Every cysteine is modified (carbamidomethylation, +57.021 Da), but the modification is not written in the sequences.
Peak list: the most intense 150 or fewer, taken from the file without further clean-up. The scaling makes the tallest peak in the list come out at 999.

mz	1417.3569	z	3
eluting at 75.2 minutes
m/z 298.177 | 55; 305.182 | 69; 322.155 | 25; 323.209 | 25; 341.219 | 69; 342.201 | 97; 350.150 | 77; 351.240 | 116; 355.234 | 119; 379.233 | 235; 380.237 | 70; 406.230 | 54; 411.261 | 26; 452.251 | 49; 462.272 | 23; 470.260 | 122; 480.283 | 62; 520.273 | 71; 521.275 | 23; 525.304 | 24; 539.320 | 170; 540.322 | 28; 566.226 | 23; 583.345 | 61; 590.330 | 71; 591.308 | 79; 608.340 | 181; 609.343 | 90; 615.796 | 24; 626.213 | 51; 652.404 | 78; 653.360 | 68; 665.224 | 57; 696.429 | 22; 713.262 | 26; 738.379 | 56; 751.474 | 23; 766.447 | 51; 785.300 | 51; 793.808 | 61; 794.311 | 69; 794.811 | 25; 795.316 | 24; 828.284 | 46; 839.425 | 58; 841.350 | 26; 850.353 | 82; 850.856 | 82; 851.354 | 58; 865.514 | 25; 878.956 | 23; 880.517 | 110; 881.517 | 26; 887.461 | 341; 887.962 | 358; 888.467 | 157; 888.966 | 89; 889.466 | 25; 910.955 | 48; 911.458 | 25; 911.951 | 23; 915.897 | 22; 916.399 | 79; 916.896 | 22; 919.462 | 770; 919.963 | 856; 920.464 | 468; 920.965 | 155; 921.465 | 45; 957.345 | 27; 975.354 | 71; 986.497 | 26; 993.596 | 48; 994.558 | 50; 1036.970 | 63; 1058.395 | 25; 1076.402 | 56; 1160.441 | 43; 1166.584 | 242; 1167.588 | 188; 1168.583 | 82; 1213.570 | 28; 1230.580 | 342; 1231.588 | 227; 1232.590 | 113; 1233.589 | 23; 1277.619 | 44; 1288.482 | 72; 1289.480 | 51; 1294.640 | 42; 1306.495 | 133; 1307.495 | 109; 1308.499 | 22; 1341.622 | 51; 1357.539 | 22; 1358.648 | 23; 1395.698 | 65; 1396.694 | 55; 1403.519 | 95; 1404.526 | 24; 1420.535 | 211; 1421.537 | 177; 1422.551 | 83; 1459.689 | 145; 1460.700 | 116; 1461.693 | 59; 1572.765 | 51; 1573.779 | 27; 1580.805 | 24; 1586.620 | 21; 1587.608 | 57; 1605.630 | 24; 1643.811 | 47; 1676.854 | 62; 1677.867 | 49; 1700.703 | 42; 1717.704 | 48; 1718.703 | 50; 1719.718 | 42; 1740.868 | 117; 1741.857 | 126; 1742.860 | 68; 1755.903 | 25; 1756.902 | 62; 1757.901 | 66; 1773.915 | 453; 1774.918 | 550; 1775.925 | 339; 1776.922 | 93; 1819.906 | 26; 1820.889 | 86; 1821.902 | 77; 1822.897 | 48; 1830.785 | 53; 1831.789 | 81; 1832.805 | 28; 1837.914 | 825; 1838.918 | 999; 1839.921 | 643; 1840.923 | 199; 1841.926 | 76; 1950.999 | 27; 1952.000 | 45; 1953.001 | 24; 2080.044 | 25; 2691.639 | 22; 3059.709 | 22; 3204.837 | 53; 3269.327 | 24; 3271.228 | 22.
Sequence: YWTDM[Oxidation]DFTTENPSLIQIVELPPAITQPM[Oxidation]FTFANTGTK
Probability: 0.99
Modifications: oxidation on M5 and oxidation on M28
Share of listed intensity explained: 86%
Bonds covered: 26 of 36
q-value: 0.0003
Protein's organism: Acetivibrio thermocellus
Residues the ladder does not order: Y1-W2, T3-D4, T9-E10, P12-L14, Q16-V18, P27-M28, G35-K37
What each peak is: y17+ M+1 (1838.918), y17++ M+1 (919.963), y17+ (1837.914), y17++ (919.462), y17+ M+2 (1839.921), y17-CH4SO+ M+1 (1774.918), y17++ M+2 (920.464), y17-CH4SO+ (1773.915), y17-CH4SO++ M+1 (887.962), y11+ (1230.580), y17-CH4SO++ (887.461), y17-CH4SO+ M+2 (1775.925), y11-CH4SO+ (1166.584), int LPPA (379.233), y11+ M+1 (1231.588), b11+ (1420.535), y17+ M+3 (1840.923), y11-CH4SO+ M+1 (1167.588), int PPAITQ (608.340), b11+ M+1 (1421.537), int PSLIQ (539.320), y17-CH4SO++ M+2 (888.467), y17++ M+3 (920.965), y13+ (1459.689), b10+ (1306.495), y16+ M+1 (1741.857), int QIVE (470.260), int LIQ (355.234), y16+ (1740.868), y13+ M+1 (1460.700), y11+ M+2 (1232.590), b10+ M+1 (1307.495), int IVE (342.201), b11-NH3+ (1403.519), y17-CH4SO+ M+3 (1776.922), int PPAITQ M+1 (609.343), y17-CH4SO++ M+3 (888.966), y17-NH3+ (1820.889), b11+ M+2 (1422.551), y11-CH4SO+ M+2 (1168.583), b15+ M+1 (1831.789), y6+ (591.308), int PSLIQI (652.404), y17-NH3+ M+1 (1821.902), b2+ (350.150), b10-H2O+ (1288.482), y5+ (520.273), b7+ (975.354), int LPPA M+1 (380.237), y3+ (305.182), int QIV (341.219), y16+ M+2 (1742.860), y13-CH4SO+ (1395.698), y16-CH4SO+ (1676.854), int PPAIT (480.283), y13+ M+2 (1461.693), y8+ (839.425), b13-NH3+ (1587.608), y7+ (738.379), b8+ (1076.402), int PSL (298.177), y13-CH4SO+ M+1 (1396.694), y4+ (406.230), b15+ (1830.785), b10-H2O+ M+1 (1289.480), y12-NH3+ (1341.622), y14+ (1572.765), b14+ M+1 (1718.703), y16-CH4SO+ M+1 (1677.867), y17-NH3++ (910.955), b14+ (1717.704), y17-NH3+ M+2 (1822.897), y15+ (1643.811), b6+ (828.284), y18+ M+1 (1952.000), y12-CH4SO+ (1294.640), b14+ M+2 (1719.718), b15+ M+2 (1832.805), int PSLIQ M+1 (540.322), y18+ (1950.999), b7-H2O+ (957.345), y14+ M+1 (1573.779), b5+ (713.262), y9+ (986.497), y17-H2O+ (1819.906), int PSLI (411.261), y17-NH3++ M+1 (911.458), b8-H2O+ (1058.395), a2+ (322.155), y19+ (2080.044), b11-NH3+ M+1 (1404.526), y11++ (615.796), y18+ M+2 (1953.001), y12+ (1358.648), y17-NH3++ M+2 (911.951), y5+ M+1 (521.275), y11+ M+3 (1233.589), b4+ (566.226), b10+ M+2 (1308.499), b13-H2O+ (1586.620)

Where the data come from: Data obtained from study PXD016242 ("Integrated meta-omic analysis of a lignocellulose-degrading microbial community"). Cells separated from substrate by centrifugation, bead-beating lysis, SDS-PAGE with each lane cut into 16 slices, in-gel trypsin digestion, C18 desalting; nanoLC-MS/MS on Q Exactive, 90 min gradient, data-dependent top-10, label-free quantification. Experimental condition: organism: SEM1b microbial consortium (Ruminiclostridium thermocellum, Coprothermobacter proteolyticus, Methanothermobacter thermautotrophicus and others); material: cells from culture; medium: spruce cellulose medium; time: 23 h. The enzyme used for digestion was trypsin. Instrument: Q Exactive (fragmentation by HCD).